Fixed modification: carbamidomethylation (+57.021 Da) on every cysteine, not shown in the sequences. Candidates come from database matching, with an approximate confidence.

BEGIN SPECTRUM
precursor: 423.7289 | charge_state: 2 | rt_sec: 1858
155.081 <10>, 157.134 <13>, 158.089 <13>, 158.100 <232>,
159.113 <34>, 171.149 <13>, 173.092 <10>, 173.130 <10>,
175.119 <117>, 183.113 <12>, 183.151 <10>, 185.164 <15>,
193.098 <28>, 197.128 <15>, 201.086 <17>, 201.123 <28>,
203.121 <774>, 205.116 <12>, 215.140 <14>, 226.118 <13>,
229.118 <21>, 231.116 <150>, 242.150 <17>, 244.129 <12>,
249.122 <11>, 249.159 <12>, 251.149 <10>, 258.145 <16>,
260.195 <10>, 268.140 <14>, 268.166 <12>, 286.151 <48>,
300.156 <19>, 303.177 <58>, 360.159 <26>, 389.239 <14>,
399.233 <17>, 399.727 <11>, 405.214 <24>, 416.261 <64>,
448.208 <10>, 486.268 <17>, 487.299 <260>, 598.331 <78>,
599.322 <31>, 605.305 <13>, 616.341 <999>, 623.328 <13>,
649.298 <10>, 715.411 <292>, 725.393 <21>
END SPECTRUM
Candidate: MVEAIQR - 0.99
Formula: C35H63N11O11S
Precursor mass error: +0.4 ppm
Share of listed intensity explained: 81%
Bonds covered: 6 of 6
Protein match: C-terminal fumarate hydratase, class I (fumX, O67590)
Position in protein: 40-46
Organism: Aquifex aeolicus
Measured neutral mass: 845.443 Da
Assigned peaks:
173.092 internal EA-28
175.119 y1
201.086 internal EA
201.123 internal VE-28
203.121 a2
229.118 internal VE
231.116 b2
242.150 internal IQ
286.151 y2-17
300.156 internal VEA
303.177 y2
360.159 b3
399.233 y3-17
416.261 y3
487.299 y4
598.331 y5-18
616.341 y5
715.411 y6

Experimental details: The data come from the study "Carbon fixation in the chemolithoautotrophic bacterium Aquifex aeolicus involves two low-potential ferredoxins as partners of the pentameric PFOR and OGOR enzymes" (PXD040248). The sample was prepared from Aquifex aeolicus. Protease: trypsin. MS/MS on Q Exactive, fragmentation by HCD.